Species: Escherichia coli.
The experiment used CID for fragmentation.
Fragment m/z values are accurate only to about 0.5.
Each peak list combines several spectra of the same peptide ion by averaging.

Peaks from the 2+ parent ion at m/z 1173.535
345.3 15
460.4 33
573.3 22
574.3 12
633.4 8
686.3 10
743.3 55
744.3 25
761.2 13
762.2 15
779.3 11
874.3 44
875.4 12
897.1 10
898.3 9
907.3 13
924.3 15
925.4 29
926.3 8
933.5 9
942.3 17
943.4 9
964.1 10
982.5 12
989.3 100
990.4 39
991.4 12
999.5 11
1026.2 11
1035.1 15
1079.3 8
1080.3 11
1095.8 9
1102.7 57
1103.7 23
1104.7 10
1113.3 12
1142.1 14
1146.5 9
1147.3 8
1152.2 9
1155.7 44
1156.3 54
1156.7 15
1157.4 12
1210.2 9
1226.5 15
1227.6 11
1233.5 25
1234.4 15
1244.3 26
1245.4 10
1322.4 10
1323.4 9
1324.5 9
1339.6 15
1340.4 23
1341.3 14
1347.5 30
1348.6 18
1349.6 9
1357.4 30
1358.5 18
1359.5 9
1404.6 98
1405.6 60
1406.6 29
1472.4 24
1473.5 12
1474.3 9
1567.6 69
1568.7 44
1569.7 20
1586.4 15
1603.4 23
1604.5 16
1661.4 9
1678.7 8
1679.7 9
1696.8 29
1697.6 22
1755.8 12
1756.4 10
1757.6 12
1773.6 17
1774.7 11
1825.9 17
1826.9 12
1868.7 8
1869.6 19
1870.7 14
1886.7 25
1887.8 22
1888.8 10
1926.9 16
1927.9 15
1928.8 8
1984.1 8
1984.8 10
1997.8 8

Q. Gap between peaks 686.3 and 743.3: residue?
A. The peaks are 57.0 apart, matching glycine (G) with residue mass 57.0.

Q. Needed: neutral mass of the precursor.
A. Using (m/z − 1.00728) × 2, the mass is 2345.055 Da.

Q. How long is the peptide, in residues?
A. It contains 21 residues.

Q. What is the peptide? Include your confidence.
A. YNAATEEYGNMIDMGILDPTK
Conf.: 99%
Other contenders: -

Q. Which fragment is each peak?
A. 573.3 is y5, 686.3 is y6, 743.3 is y7, 744.3 is y7 isotope, 761.2 is b7-H2O, 762.2 is b7-NH3, 779.3 is b7, 874.3 is y8, 875.4 is y8 isotope, 924.3 is b8-H2O, 942.3 is b8, 943.4 is b8 isotope, 964.1 is y17++, 989.3 is y9, 990.4 is y9 isotope, 999.5 is y18++, 1035.1 is y19++, 1113.3 is b10, 1233.5 is y11, 1234.4 is y11 isotope, 1244.3 is b11, 1245.4 is b11 isotope, 1340.4 is b12-NH3, 1341.3 is b12-NH3 isotope, 1347.5 is y12, 1348.6 is y12 isotope, 1357.4 is b12, 1358.5 is b12 isotope, 1404.6 is y13, 1405.6 is y13 isotope, 1472.4 is b13, 1473.5 is b13 isotope, 1567.6 is y14, 1568.7 is y14 isotope, 1586.4 is b14-NH3, 1603.4 is b14, 1604.5 is b14 isotope, 1678.7 is y15-H2O, 1696.8 is y15, 1773.6 is b16, 1774.7 is b16 isotope, 1868.7 is b17-H2O, 1869.6 is b17-NH3, 1870.7 is b17-NH3 isotope, 1886.7 is b17, 1887.8 is b17 isotope, 1997.8 is y18